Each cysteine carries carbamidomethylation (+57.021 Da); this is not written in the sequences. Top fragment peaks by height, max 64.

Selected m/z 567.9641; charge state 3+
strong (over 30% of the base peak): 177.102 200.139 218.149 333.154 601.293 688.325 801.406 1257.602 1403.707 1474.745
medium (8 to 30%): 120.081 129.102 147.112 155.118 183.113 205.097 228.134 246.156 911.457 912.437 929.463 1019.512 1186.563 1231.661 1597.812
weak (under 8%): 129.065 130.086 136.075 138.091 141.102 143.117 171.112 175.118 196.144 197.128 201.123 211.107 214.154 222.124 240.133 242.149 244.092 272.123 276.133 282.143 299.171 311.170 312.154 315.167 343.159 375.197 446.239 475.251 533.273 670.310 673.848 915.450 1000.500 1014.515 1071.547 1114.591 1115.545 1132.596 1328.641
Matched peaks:
- 147.112: y1 +K
- 218.149: y2 +A
- 475.251: y5 +AAD
- 1019.512: y10
- 1132.596: y11 +I
- 1231.661: y12 +V
- 673.848: y13 2+ +D
- 1403.707: y14 +G
- 1474.745: y15 +A
- 228.134: b2 +NL
- 299.171: b3 +A
- 129.102: y1-H2O
- 130.086: y1-NH3
- 201.123: y2-NH3
- 315.167: y3-H2O
- 1114.591: y11-H2O
- 211.107: b2-NH3
- 282.143: b3-NH3
- 200.139: a2
- 129.065: int(AG)
- 143.117: int(IG-CO)
- 171.112: int(IG)
- 242.149: int(LAG)
- 244.092: int(AGD)
- 272.123: int(GDV)
- 343.159: int(AGDV)
Likeliest peptide: NLAGDVIGTRTEAADAK
Confidence in the match: confident, 99%
Modifications: none
Elemental formula: C70H120N22O27
Theoretical neutral mass: 1700.8693 Da
Precursor error: +0.7 ppm
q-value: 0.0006

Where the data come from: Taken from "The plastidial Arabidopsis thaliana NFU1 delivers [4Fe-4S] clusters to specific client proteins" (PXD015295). Organism: Arabidopsis thaliana. Sample conditions: material: seedlings; time: 14 days; extract: anti-GFP co-immunoprecipitate. Protein cleavage by trypsin. Mass spectrometer: Q Exactive. Where isotope peaks gave a fragment's charge, it was converted to its singly charged m/z.